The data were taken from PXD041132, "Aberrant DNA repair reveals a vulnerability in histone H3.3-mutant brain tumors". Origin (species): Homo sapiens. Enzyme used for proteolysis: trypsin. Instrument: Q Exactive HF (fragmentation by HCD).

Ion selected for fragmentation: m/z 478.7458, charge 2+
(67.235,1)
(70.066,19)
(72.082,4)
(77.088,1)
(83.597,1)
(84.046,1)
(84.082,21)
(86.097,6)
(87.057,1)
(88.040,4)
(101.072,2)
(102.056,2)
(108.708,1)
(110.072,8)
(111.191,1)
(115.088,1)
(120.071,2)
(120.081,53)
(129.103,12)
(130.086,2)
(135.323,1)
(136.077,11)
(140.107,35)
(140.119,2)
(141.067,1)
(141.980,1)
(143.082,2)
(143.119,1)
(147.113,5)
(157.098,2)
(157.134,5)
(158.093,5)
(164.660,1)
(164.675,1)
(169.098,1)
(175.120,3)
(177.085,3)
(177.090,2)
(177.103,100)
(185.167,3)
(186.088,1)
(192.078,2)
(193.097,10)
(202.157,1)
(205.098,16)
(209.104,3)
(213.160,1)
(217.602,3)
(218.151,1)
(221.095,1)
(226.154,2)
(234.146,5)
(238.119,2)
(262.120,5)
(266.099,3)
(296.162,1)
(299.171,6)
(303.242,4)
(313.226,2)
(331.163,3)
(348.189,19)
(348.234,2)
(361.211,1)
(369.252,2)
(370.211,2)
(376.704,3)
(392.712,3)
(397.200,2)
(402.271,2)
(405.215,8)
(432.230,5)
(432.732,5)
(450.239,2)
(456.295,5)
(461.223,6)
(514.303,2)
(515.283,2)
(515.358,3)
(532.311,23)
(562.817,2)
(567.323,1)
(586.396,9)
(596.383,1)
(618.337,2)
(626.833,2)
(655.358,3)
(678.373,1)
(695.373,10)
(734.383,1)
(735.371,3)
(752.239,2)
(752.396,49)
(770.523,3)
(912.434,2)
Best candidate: GFGYK(+56.03)NSK
Reliability: good
Mods: propionylation on K5; Explained intensity: 63%; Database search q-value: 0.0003; Species: Homo sapiens; Measured neutral mass: 955.477 Da; Order not shown by the fragments: none
What each peak is: 84.08 (imm(K-NH3)), 87.06 (imm(N)), 120.08 (imm(F)), 129.10 (y1-H2O+), 130.09 (y1-NH3+), 136.08 (imm(Y)), 147.11 (y1+), 177.10 (a2+), 193.10 (internal GY-CO), 205.10 (b2+), 221.10 (internal GY), 234.15 (y2+), 262.12 (b3+), 299.17 (internal K(+56.03)N), 331.16 (y3-NH3+), 348.19 (y3+), 376.70 (y6++), 405.22 (internal GYK(+56.03)), 450.24 (y7++), 514.30 (y4-H2O+), 515.28 (y4-NH3+), 532.31 (y4+), 695.37 (y5+), 734.38 (y6-H2O+), 735.37 (y6-NH3+), 752.40 (y6+)